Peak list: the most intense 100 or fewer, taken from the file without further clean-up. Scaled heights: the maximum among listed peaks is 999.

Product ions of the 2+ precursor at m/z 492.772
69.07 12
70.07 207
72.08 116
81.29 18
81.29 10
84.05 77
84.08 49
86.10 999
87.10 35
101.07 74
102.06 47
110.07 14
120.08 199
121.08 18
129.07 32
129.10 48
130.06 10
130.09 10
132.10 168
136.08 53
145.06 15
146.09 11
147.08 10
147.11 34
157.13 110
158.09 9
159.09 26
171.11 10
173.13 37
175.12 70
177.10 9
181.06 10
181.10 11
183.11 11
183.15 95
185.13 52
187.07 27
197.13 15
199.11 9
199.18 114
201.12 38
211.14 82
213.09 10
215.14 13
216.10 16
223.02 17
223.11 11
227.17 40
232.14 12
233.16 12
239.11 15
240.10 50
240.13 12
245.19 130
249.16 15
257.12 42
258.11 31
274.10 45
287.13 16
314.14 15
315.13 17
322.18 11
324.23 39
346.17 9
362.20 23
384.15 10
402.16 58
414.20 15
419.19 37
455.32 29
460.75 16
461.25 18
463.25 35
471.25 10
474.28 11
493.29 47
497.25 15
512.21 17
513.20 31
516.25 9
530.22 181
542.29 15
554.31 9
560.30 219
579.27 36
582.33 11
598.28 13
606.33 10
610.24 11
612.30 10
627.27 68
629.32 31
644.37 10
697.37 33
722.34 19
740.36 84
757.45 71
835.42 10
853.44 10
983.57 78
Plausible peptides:
* SGEQQPLLI - 99%
Modified residues: none | Calculated mass: 983.5288 Da | Backbone bonds with an ion: 7 of 8 | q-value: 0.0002 | Protein: Reticulon-like protein (SMACR_00989, A0A8S8ZN34) | Neutral mass: 983.529 Da
Assignments: y1 = 132.10, y2 = 245.19, y4 = 455.32, b2 = 145.06, b3 = 274.10, b4 = 402.16, b5 = 530.22, b6 = 627.27, b7 = 740.36, b8 = 853.44, y2-H2O = 227.17, b4-H2O = 384.15, b5-H2O = 512.21, b5-NH3 = 513.20, b6-NH3 = 610.24, b7-H2O = 722.34, b8-H2O = 835.42, internal-PL-CO = 183.15, internal-GE = 187.07, internal-PL = 211.14, internal-EQ-H2O = 240.10, internal-QQ = 257.12, internal-EQ = 258.11, internal-GEQ = 315.13, internal-PLL = 324.23, Imm-P = 70.07, Imm-E-H2O = 84.05, Imm-L/I = 86.10, Imm-Q = 101.07, Imm-E = 102.06, Imm-L/I 13C = 87.10

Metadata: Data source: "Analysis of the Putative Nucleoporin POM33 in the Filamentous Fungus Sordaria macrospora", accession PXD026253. Species of origin: Sordaria macrospora. Sample conditions: material: mycelium; medium: biomalt maize medium (BMM), liquid; time: 3 days growth; extract: anti-TagRFP-T pulldown, in-gel tryptic digest. Digestion protease: trypsin. Acquisition instrument: Q Exactive HF. Note that fragments of known charge are reported as if singly charged.